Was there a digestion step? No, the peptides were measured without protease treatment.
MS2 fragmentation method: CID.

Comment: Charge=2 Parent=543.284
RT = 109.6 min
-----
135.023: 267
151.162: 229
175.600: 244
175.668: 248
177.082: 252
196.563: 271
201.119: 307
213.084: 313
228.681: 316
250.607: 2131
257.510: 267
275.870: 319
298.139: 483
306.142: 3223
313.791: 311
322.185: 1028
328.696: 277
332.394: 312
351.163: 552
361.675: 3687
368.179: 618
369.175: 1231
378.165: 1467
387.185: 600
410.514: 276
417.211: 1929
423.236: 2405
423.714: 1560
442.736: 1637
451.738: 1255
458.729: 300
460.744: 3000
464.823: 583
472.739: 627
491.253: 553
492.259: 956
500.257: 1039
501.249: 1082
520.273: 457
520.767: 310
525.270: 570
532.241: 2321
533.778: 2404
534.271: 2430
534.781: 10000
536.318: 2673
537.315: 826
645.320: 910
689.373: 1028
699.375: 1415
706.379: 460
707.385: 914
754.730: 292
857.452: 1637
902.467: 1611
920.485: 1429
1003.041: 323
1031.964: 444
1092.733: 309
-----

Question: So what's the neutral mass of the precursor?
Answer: First m/z − 1.00728, then × 2: 1084.553 Da.

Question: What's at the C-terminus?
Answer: Residue: phenylalanine (F).

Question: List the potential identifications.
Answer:
* EVSAYLTRF (prob. 99%)

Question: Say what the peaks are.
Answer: 201.12 (a2); 298.14 (b3-H2O); 322.19 (y2); 369.18 (b4-H2O); 387.19 (b4); 423.24 (y3); 451.74 (b8-H2O++); 460.74 (b8++); 532.24 (b5-H2O); 534.27 (precursor-H2O++); 534.78 (precursor-NH3++); 536.32 (y4); 645.32 (b6-H2O); 699.38 (y5); 857.45 (y7); 902.47 (b8-H2O); 920.49 (b8)

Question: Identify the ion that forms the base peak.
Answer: The signal at m/z 534.781 is annotated precursor-NH3++: the whole peptide after loss of ammonia.

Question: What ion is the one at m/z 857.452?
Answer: m/z 857.452 is assigned as y7, that is, the last 7 residues (SAYLTRF), charge 1+.

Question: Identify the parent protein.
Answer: Armadillo repeat-containing protein 6 (ARMC6, Q6NXE6), residues 109 to 117.

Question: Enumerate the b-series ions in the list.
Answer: b4 and b8.